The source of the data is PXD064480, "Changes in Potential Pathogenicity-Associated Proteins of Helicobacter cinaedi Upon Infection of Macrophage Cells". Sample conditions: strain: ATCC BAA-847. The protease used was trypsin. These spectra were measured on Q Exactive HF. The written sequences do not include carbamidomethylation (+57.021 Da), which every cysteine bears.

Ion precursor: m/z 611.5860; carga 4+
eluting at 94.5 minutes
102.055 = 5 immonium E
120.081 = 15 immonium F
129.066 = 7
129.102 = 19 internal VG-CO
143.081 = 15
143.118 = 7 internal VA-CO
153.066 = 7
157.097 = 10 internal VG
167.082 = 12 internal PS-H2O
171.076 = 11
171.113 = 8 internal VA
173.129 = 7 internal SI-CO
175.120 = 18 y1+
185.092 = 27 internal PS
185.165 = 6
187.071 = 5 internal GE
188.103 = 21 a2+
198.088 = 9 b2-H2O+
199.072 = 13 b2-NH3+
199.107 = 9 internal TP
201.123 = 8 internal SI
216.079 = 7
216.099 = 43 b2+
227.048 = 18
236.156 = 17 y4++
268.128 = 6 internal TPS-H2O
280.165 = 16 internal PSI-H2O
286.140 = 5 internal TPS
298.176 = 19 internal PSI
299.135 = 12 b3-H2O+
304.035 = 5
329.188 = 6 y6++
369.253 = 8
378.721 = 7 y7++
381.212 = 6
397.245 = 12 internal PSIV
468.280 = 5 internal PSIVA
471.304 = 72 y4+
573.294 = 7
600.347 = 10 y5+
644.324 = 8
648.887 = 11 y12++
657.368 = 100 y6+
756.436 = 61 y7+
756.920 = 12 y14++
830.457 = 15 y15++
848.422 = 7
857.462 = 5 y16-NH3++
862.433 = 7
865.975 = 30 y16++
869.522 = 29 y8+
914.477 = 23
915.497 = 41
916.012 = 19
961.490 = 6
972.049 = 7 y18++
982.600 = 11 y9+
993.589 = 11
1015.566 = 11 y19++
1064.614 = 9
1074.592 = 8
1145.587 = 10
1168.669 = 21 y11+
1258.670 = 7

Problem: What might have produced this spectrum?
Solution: NTTPSIVAFTDKGEILVGEPAKR
Match probability: 0.99
Not ruled out: none close